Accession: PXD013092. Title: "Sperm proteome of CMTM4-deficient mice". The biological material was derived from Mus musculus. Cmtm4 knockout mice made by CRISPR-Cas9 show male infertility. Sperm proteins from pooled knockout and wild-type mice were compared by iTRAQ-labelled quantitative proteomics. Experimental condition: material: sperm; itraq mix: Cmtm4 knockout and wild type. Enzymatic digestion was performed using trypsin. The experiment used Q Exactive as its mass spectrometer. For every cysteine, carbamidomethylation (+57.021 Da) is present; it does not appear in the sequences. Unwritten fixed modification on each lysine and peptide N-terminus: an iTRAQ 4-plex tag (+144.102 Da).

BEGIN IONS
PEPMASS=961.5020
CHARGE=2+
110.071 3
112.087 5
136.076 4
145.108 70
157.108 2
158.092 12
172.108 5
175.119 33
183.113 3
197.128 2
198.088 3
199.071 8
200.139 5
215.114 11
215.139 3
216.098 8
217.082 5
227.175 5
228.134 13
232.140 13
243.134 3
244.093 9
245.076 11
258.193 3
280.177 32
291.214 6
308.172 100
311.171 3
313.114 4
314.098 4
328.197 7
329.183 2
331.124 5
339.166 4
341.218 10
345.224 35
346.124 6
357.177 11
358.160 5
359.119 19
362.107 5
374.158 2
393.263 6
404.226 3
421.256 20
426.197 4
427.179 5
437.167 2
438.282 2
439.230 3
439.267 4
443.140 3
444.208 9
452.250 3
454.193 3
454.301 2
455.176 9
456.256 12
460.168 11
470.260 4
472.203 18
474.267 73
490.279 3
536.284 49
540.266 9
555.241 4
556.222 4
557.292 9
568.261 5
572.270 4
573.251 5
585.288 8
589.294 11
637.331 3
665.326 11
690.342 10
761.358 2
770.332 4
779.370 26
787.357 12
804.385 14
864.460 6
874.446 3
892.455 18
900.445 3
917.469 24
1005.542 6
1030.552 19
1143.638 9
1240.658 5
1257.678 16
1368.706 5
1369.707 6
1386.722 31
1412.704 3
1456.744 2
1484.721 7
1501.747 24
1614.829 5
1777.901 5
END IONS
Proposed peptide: YIN(+0.98)ENLIINTDELGR
Est. probability: 0.99
Mods: deamidation on N3; Formula: C81[13C]3H136N21[15N]O29; Precursor error: -1.0 ppm; Matched intensity: 87%; Backbone bonds with an ion: 14 of 14; From protein: T-complex protein 1 subunit alpha (Tcp1, P11983); Position in protein: 131-145; Measured neutral mass: 1920.989 Da
Identified fragments:
ion	m/z
b1	308.17
y4	474.27
tag ion	145.11
b3	536.28
y3	345.22
y1	175.12
a1	280.18
y12	1386.72
b5	779.37
y8	917.47
y13	1501.75
b2	421.26
internal N(+0.98)EN	359.12
y9	1030.55
b6	892.46
internal IN(+0.98)EN	472.20
y11	1257.68
y7	804.39
y2	232.14
internal NL	228.13
y1-NH3	158.09
y4-H2O	456.26
y7-NH3	787.36
y2-NH3	215.11
internal NTDE	460.17
internal N(+0.98)E	245.08
b4	665.33
y5	589.29
internal ENL	357.18
internal NLI	341.22
y6	690.34
y10	1143.64
internal INTD	444.21
internal EN	244.09
internal NT	216.10
internal TD-H2O	199.07
y3-NH3	328.20
y13-NH3	1484.72
y12-NH3	1369.71
a2	393.26
b7	1005.54
internal TDE	346.12
a6	864.46
internal NTD	331.12
y12-H2O	1368.71
R-NH3 immonium	112.09
internal TD	217.08
y11-NH3	1240.66
internal NL-CO	200.14
internal IN(+0.98)E	358.16
y14	1614.83
internal LI	227.18
internal NTD-H2O	313.11
internal ENLI	470.26
y5-NH3	572.27
internal ENL-H2O	339.17
Y immonium	136.08
y8-NH3	900.45
internal INT-H2O	311.17
internal EL-CO	215.14
a4	637.33
b6-H2O	874.45
internal NT-H2O	198.09
internal EL	243.13
y1-H2O	157.11
b5-H2O	761.36
internal NLII	454.30
internal INT	329.18